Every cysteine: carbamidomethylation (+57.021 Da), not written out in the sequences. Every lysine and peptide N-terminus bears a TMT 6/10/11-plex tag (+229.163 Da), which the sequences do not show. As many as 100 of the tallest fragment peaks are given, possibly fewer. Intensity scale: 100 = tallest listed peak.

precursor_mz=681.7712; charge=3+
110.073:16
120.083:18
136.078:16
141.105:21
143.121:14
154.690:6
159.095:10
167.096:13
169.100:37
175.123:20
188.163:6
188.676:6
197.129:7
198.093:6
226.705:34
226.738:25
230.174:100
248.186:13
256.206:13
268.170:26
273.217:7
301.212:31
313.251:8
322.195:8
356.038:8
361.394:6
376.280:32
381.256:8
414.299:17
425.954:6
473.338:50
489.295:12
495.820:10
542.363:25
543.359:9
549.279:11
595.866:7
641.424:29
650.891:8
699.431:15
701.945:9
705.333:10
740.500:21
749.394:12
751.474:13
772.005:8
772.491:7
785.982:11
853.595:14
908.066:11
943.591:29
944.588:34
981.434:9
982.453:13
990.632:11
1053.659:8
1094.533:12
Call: ALQVVLAECKPK
P(correct): 99%
Modified residues: only the fixed ones; Monoisotopic mass: 2042.2531 Da; Share of listed intensity explained: 43%; Backbone bonds with an ion: 9 of 11; Source protein: ERBB-3 BINDING PROTEIN 1 (EBP1, Q96327); Position in protein: 33-44; Species: Arabidopsis thaliana; Observed mass: 2042.292 Da; Order not fixed by the main ion series: A7-E8, C9-K10
Explained peaks:
  230.174 cleaved tag
  273.217 a1
  301.212 b1
  376.280 y1
  414.299 b2
  473.338 y2
  495.820 y4^2+
  542.363 b3
  543.359 b3 iso1
  595.866 y6^2+
  641.424 b4
  701.945 y8^2+
  740.500 b5
  751.474 y9^2+
  785.982 b10^2+
  853.595 b6
  990.632 y4
  1053.659 b8

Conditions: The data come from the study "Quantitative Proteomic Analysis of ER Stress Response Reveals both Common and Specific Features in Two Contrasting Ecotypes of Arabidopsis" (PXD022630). Origin (species): Arabidopsis thaliana. Sample conditions: material: whole seedlings. Protein cleavage by trypsin. Recorded with HCD fragmentation (instrument: Q Exactive).